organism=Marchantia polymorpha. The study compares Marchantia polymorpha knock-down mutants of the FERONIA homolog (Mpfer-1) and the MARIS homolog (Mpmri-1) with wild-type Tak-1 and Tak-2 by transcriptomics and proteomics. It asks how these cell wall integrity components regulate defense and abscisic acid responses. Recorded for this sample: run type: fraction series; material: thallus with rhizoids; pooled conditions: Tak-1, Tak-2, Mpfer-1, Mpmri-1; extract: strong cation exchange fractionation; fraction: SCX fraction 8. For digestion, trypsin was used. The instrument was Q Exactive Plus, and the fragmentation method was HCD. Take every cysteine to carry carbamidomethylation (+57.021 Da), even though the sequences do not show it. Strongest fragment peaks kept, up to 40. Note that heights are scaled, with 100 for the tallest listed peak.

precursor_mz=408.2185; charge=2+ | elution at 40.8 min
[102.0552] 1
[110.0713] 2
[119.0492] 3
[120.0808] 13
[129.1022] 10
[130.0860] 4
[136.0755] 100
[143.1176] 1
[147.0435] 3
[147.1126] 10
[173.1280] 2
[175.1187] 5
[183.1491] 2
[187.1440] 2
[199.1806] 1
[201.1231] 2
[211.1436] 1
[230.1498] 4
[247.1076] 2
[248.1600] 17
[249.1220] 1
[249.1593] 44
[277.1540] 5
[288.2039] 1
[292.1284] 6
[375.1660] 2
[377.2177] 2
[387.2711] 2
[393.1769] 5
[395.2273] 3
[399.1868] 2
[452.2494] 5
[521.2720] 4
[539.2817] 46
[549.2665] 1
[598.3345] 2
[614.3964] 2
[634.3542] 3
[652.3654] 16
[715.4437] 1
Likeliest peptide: YLSGFTK
Confidence in the match: 99%
Modifications: none; Mass error: -0.1 ppm; Bonds covered: 6 of 6; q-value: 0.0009; Taxon: Marchantia polymorpha; Neutral mass: 814.422 Da; Residues the ladder does not order: none
Peak identities: 120.0808 (Imm-F), 129.1022 (y1-H2O), 130.0860 (y1-NH3), 136.0755 (Imm-Y), 147.1126 (y1), 173.1280 (LS-CO internal), 201.1231 (LS internal), 230.1498 (y2-H2O), 248.1600 (y2), 249.1220 (FT internal), 249.1593 (a2), 277.1540 (b2), 292.1284 (SGF internal), 377.2177 (y3-H2O), 393.1769 (SGFT internal), 395.2273 (y3), 452.2494 (y4), 521.2720 (y5-H2O), 539.2817 (y5), 634.3542 (y6-H2O), 652.3654 (y6)